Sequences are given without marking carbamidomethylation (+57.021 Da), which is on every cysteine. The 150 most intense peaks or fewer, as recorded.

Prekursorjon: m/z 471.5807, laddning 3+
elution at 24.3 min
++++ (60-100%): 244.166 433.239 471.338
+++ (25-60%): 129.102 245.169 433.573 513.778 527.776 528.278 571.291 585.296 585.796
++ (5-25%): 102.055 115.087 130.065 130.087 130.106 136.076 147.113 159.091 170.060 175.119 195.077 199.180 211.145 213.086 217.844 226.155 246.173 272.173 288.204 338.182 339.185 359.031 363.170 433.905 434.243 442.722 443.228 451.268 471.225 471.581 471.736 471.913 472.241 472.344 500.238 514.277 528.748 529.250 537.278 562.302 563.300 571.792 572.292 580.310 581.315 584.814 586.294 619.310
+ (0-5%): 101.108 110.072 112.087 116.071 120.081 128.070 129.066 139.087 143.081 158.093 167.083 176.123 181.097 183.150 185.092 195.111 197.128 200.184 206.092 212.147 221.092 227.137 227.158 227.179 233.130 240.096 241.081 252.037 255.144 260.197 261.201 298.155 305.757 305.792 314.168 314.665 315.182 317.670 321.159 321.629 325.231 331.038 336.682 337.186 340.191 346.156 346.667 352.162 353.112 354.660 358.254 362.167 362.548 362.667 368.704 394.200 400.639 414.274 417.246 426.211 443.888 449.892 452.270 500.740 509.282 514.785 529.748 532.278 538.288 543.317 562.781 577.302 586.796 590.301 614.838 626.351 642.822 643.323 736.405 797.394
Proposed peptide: DPDRFRPDGLPK, 99%
Monoisotopic mass: 1411.7208 Da
Intensity explained: 42%
Bond coverage: 9 of 11
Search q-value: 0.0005
Species: Homo sapiens
Precursor neutral mass: 1411.720 Da
Residues the ladder does not order: R4-R6
Matched peaks: 101.108: imm K, 112.087: imm R-NH3, 120.081: imm F, 129.102: y1-H2O, 130.087: y1-NH3, 130.106: y1-H2O M+1, 147.113: y1, 185.092: a2, 195.077: b2-H2O, 213.086: b2, 226.155: y2-H2O, 227.137: y2-NH3, 227.158: y2-H2O M+1, 244.166: y2, 362.548: y9³⁺, 394.200: b6²⁺, 414.274: y4, 426.211: int(RPDG), 433.239: y11³⁺, 433.573: y11³⁺ M+1, 433.905: y11³⁺ M+2, 434.243: y11³⁺ M+3, 442.722: b7²⁺, 443.228: b7²⁺ M+1, 471.581: precursor³⁺, 471.913: precursor³⁺ M+1, 500.238: b8²⁺, 500.740: b8²⁺ M+1, 528.748: b9²⁺, 529.250: b9²⁺ M+1, 529.748: b9²⁺ M+2, 543.317: y9²⁺, 585.296: b10²⁺, 585.796: b10²⁺ M+1, 586.294: b10²⁺ M+2, 586.796: b10²⁺ M+3, 626.351: y6

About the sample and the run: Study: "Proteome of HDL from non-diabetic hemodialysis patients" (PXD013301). Taxon: Homo sapiens. Sample details: material: HDL from plasma; clinical group: healthy control (potential kidney donor). The enzyme used for digestion was trypsin. MS used: Q Exactive.